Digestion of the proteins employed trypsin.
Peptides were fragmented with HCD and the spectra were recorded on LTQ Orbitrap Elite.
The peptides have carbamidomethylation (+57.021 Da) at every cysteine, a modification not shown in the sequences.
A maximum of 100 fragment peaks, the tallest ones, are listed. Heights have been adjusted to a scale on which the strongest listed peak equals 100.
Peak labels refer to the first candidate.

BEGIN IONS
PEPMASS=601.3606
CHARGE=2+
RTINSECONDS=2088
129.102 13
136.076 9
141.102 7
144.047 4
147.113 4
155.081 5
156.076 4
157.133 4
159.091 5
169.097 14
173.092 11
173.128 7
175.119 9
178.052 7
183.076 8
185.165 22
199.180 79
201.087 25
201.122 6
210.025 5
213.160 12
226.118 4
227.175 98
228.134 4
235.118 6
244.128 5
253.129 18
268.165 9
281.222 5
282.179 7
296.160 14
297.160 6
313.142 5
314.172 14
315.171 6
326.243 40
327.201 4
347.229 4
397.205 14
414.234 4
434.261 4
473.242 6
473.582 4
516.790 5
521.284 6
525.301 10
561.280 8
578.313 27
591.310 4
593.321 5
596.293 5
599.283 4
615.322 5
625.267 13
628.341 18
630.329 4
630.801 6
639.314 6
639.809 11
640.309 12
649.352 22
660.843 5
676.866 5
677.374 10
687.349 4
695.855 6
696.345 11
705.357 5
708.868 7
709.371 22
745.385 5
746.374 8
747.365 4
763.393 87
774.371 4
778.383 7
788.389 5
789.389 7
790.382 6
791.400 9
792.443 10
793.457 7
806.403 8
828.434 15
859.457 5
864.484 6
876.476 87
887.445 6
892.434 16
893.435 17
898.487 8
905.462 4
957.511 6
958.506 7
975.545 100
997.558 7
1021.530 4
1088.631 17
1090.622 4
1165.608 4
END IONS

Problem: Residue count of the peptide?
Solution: 12 residues in total.

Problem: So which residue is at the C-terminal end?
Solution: K (lysine).

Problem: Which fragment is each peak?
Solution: 147.11: y1+ +K, 347.23: y3+ +SI, 434.26: y4+ +S, 578.31: y6+ +GS, 649.35: y7+ +A, 763.39: y8+ +N, 876.48: y9+ +I, 975.55: y10+ +V, 1088.63: y11+ +L, 227.18: b2+ +IL, 326.24: b3+ +V, 129.10: y1-H2O+, 745.39: y8-H2O+, 746.37: y8-NH3+, 859.46: y9-NH3+, 199.18: a2+, 173.13: int. SI-CO, 185.17: int. LV-CO, 201.12: int. SI, 213.16: int. LV, 228.13: int. IN, 327.20: int. VIN

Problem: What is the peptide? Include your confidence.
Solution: ILVINAGSSSIK
Confidence in the match: firm

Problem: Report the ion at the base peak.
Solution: m/z 975.545 is y10+: the last 10 residues (VINAGSSSIK), charge 1+.

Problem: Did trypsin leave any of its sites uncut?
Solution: Count: 0.

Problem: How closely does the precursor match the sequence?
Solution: The theoretical m/z is 601.3612, which gives an error of -0.9 ppm.